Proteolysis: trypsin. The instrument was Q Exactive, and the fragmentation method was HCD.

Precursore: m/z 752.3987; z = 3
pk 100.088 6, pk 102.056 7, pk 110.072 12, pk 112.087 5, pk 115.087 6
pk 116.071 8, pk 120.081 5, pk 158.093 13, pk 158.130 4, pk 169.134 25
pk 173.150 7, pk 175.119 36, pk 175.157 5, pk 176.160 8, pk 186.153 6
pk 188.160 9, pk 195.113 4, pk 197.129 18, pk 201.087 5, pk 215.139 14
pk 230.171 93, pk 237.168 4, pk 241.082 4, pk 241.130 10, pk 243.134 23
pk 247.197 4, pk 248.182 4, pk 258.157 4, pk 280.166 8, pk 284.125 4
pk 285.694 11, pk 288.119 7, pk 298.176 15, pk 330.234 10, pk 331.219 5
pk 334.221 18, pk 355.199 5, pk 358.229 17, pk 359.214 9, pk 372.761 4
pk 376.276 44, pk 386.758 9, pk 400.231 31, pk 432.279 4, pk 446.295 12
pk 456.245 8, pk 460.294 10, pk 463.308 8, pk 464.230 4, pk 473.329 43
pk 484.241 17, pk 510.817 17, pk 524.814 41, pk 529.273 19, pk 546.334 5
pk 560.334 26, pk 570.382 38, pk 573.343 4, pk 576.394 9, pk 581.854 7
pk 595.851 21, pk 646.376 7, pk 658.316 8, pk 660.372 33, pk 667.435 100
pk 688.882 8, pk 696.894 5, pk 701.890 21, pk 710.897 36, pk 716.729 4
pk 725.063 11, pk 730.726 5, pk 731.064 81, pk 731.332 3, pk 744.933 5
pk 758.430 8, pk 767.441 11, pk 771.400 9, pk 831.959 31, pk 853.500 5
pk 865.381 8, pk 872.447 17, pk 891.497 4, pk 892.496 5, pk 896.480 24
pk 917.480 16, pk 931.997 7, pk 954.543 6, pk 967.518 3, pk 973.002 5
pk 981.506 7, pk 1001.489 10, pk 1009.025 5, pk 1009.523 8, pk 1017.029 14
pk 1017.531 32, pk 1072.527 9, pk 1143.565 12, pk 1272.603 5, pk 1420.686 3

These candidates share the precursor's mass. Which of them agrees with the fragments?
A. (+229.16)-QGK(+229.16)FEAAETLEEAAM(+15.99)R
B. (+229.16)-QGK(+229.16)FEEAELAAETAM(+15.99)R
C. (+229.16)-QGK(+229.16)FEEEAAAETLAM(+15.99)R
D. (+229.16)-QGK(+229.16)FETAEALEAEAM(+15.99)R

Select A ((+229.16)-QGK(+229.16)FEAAETLEEAAM(+15.99)R). How many b and y ions match? 15 for A, 7 for B, 7 for C and 10 for D.

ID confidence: near certain
Peak assignments: 175.119 y1, 464.230 y4, 358.229 b1, 386.758 b3++, 460.294 b4++, 524.814 b5++, 560.334 b6++, 595.851 b7++, 660.372 b8++, 710.897 b9++, 767.441 b10++, 831.959 b11++, 896.480 b12++, 931.997 b13++, 967.518 b14++, 158.093 y1-NH3, 258.157 y2-CH4SO, 400.231 y4-CH4SO, 529.273 y5-CH4SO, 658.316 y6-CH4SO, 771.400 y7-CH4SO, 872.447 y8-CH4SO, 1001.489 y9-CH4SO, 1072.527 y10-CH4SO, 1143.565 y11-CH4SO, 1272.603 y12-CH4SO, 701.890 b9-H2O++, 758.430 b10-H2O++, 330.234 a1, 731.064 parent-CH4SO+++, 102.056 immonium E, 112.087 immonium R-NH3, 120.081 immonium F, 230.171 cleaved tag